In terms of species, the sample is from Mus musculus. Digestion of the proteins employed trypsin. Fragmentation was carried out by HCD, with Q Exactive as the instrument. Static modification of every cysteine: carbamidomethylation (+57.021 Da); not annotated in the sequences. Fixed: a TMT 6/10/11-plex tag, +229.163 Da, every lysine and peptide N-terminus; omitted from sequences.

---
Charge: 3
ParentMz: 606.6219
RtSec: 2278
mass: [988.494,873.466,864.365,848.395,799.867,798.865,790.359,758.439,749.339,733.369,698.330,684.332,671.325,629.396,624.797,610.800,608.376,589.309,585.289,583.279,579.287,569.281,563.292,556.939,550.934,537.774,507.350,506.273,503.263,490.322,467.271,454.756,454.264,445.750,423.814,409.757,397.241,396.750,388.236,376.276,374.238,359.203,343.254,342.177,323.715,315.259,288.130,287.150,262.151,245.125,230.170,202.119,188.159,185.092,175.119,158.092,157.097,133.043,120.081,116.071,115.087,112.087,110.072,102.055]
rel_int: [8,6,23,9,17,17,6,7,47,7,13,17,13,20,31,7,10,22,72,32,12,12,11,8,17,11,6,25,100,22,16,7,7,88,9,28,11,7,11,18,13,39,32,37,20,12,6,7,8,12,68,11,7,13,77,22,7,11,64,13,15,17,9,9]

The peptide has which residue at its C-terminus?
R = arginine.

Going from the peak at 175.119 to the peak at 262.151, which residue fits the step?
The residue matching the gap of 87.032 is serine (S), residue mass 87.032.

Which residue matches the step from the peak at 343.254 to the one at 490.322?
Observed difference: 147.068. Matching residue: phenylalanine (F). Residue mass: 147.068.

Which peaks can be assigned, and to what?
503.263 b6(2+)
445.750 b5(2+)
175.119 y1
585.289 precursor-CH4SO(3+)
230.170 whole tag
120.081 imm. F
749.339 y6-CH4SO
359.203 y3
342.177 y3-NH3
343.254 b1
583.279 b7(2+)
506.273 y4
864.365 y7-CH4SO
490.322 b2
589.309 y5-CH4SO
158.092 y1-NH3
323.715 b3(2+)
629.396 b3-NH3
112.087 imm. R-NH3
185.092 internal PS
315.259 a1
245.125 y2-NH3
133.043 imm. C(cam)
388.236 b4(2+)
102.055 imm. E
988.494 b6-NH3
262.151 y2
758.439 b4-NH3
157.097 internal PS-CO
873.466 b5-NH3

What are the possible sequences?
LFREDDCM[+15.9949]FPSR (99%)

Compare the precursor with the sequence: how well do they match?
m/z (calc) = 606.6219; error = 0.0 ppm.

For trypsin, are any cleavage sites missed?
Missed sites: 1, after R3.

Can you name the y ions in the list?
y1, y2, y3 and y4.